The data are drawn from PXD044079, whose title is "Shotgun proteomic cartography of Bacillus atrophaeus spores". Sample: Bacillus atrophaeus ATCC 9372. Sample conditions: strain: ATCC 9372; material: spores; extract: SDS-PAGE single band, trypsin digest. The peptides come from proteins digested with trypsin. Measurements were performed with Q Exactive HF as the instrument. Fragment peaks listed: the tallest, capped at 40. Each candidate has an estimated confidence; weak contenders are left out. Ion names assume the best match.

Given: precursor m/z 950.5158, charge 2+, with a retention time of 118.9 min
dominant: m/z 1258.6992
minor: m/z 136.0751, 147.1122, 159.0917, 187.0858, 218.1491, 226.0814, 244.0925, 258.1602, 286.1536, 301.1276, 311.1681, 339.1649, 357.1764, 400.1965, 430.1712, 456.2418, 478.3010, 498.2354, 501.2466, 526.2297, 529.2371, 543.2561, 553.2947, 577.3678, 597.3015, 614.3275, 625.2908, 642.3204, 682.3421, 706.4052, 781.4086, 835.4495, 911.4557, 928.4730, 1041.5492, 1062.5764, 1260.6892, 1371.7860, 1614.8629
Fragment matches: 147.1122 y1; 218.1491 y2; 478.3010 y4; 577.3678 y5; 706.4052 y6; 835.4495 y7; 1062.5764 y9; 1258.6992 y11; 1371.7860 y12; 1614.8629 y14; 286.1536 b2; 400.1965 b3; 529.2371 b4; 642.3204 b5; 625.2908 b5-NH3; 258.1602 a2; 501.2466 a4; 614.3275 a5; 226.0814 internal-NE-H2O; 244.0925 internal-NE; 301.1276 internal-WN; 311.1681 internal-PVN; 339.1649 internal-NEL-H2O; 357.1764 internal-NEL; 430.1712 internal-WNE; 456.2418 internal-VNLE; 543.2561 internal-WNEL; 553.2947 internal-PVNLE; 682.3421 internal-PVNLEE; 159.0917 W immonium
Leading candidate: VWNELPVNLEEVFIAK
Match probability: 0.99
Next best: none found
Monoisotopic mass: 1899.0142 Da
Precursor mass error: +1.5 ppm
Bonds covered: 11 of 15
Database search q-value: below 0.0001
Source protein: ABC transporter ATP-binding protein (BATR1942_12995, A0ABM5M059)
Taxon: Bacillus atrophaeus
Observed mass: 1899.017 Da
Residues the ladder does not order: V1-W2, P6-V7, N8-L9, F13-I14